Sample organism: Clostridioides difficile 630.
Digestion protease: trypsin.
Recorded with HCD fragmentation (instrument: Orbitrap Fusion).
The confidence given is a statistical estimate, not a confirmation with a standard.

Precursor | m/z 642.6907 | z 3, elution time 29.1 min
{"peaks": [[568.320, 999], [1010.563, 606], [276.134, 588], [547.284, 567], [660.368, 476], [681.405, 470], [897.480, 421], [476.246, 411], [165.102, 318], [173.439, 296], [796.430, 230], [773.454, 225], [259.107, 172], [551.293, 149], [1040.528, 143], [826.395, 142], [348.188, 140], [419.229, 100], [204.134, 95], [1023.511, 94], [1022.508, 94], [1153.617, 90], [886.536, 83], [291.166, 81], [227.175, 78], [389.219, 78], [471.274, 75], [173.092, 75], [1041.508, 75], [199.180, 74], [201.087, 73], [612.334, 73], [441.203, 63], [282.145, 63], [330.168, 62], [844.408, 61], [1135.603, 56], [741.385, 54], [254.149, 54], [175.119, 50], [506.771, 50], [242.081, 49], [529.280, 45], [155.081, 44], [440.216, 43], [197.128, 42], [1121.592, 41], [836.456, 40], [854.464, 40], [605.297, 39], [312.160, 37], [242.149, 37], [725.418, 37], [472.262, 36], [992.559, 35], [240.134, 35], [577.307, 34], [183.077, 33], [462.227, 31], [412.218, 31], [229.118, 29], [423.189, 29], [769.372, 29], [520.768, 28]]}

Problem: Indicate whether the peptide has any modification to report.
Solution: No.

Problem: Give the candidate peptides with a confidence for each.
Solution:
* EAVEKTEGPVLILAGAGSGK - very strong

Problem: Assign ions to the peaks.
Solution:
- a2, 173.092
- b2-H2O, 183.077
- b2, 201.087
- y2, 204.134
- int LAG, 242.149
- int GPV, 254.149
- b3-H2O, 282.145
- y3, 291.166
- y4, 348.188
- y5, 419.229
- b9-H2O++, 462.227
- y6, 476.246
- b10++, 520.768
- y7-H2O, 529.280
- y7, 547.284
- b11++, 577.307
- y8, 660.368
- b7-H2O, 769.372
- y9, 773.454
- b8-H2O, 826.395
- b8, 844.408
- y10, 886.536
- b10-H2O, 1022.508
- b10-NH3, 1023.511
- b10, 1040.528
- b11-H2O, 1135.603
- b11, 1153.617
Likely co-fragmented peptide: FQLTDIPPAQR (2+, m/z 643.35): y1 175.119, b2 276.134, b3 389.219, y5 568.320, b5 605.297, y6 681.405, y7 796.430, y8 897.480, y9 1010.563